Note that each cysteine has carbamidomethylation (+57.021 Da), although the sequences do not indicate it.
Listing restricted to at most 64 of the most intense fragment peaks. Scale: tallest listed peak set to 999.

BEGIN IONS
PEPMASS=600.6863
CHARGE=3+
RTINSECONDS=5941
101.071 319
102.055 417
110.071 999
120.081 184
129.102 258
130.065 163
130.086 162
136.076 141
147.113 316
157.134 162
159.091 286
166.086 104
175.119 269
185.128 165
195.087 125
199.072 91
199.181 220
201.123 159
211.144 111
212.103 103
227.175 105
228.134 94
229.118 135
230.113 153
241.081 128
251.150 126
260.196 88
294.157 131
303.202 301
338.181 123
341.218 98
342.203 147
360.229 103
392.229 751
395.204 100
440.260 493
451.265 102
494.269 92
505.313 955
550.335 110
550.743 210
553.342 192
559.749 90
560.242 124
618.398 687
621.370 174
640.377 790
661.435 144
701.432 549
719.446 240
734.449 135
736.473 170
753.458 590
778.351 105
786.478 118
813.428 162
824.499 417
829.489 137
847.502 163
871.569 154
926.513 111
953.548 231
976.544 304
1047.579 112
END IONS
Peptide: (+27.99)-ILHLLTQEALSIHGVK (confidence 75%)
Measured neutral mass: 1799.037 Da
Identified fragments: 147.113 is y1, 303.202 is y3, 440.260 is y4, 553.342 is y5, 640.377 is y6, 753.458 is y7, 824.499 is y8, 953.548 is y9, 392.229 is b3, 505.313 is b4, 618.398 is b5, 719.446 is b6, 360.229 is b6²⁺, 847.502 is b7, 976.544 is b8, 1047.579 is b9, 129.102 is y1-H2O, 130.086 is y1-NH3, 701.432 is b6-H2O, 829.489 is b7-H2O, 227.175 is a2, 157.134 is internal AL-CO, 185.128 is internal AL, 195.087 is internal HG, 201.123 is internal LS, 212.103 is internal TQ-H2O, 230.113 is internal TQ, 251.150 is internal LH, 294.157 is internal HGV, 338.181 is internal SIH, 395.204 is internal SIHG, 451.265 is internal LSIH, 101.071 is imm Q, 102.055 is imm E, 110.071 is imm H

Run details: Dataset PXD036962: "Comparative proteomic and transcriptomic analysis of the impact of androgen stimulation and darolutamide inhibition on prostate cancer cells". Species: Homo sapiens. Sample details: strain: VCaP; material: prostate cancer cell line. Proteins were digested with trypsin. Which instrument and fragmentation? Q Exactive Plus and HCD.